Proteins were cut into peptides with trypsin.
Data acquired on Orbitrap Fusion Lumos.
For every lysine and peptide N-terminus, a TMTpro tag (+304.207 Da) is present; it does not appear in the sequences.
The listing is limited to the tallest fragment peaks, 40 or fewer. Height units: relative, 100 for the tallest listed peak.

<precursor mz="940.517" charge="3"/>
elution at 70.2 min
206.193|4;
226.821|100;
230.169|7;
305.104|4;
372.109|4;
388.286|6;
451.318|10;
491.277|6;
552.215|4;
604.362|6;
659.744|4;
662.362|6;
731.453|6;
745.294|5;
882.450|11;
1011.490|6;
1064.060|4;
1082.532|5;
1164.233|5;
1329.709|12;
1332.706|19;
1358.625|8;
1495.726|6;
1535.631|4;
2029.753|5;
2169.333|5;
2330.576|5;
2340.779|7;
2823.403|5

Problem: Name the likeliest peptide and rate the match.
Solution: GEIYDEAFEHAQKLEK (99%)

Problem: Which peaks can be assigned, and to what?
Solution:
mz,ion
882.450,b5
451.318,y1
1358.625,b9
731.453,y7++
1011.490,b6
491.277,b2
604.362,b3
1082.532,b7
1064.060,b13++